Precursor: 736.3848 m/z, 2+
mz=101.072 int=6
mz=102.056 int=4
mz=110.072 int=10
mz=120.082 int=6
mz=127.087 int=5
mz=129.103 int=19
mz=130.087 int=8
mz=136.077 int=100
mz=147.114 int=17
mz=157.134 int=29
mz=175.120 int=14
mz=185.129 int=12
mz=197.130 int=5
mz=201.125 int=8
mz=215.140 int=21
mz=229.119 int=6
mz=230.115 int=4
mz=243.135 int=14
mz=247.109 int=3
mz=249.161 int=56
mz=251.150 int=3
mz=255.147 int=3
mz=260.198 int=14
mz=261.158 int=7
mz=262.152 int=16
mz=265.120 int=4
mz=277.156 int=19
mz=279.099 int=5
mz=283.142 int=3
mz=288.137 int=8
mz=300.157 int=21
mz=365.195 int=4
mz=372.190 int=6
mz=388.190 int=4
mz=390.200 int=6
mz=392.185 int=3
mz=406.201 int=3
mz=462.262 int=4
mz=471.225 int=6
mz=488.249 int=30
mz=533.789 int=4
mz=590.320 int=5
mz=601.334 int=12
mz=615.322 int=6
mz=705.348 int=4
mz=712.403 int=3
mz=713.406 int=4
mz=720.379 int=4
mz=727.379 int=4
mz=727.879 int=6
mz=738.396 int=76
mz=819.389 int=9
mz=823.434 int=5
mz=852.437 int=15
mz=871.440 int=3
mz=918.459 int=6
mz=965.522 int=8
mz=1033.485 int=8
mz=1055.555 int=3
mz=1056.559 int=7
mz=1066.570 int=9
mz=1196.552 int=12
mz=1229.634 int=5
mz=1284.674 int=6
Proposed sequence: ELYTLNHLPESR
Reliability: almost certain
Close rivals: none
Mods: none; Elemental formula: C65H102N18O21; Calculated mass: 1470.7467 Da; Precursor error: +5.7 ppm; Cleavages seen: 9 of 11; Protein's organism: Candida albicans; Neutral mass: 1470.755 Da
Annotation:
mz,ion
102.056,a1
110.072,Imm-H
136.077,Imm-Y
175.120,y1
215.140,a2
243.135,b2
247.109,YT-H2O internal
251.150,HL internal
262.152,y2
265.120,YT internal
365.195,LNH internal
388.190,b3-H2O
406.201,b3
471.225,y4-NH3
488.249,y4
533.789,y9++
601.334,y5
615.322,y10++
720.379,y6-H2O
727.379,parent-H2O++
727.879,parent-NH3++
738.396,y6
852.437,y7
871.440,b7
965.522,y8
1066.570,y9
1229.634,y10
Looks chimeric with: YLYDVNDTVENK, 2+, precursor 736.85. Ions: y1 147.114, y2 261.158, b2 277.156, y3 390.200, y5 590.320, y6 705.348, y7 819.389, y8 918.459, y9 1033.485, y10 1196.552

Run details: Sample: Candida albicans. Sample conditions: material: isolated mitochondria; extract: FASP trypsin digest. Enzyme used for proteolysis: trypsin. Instrument and fragmentation method: LTQ Orbitrap Elite, HCD.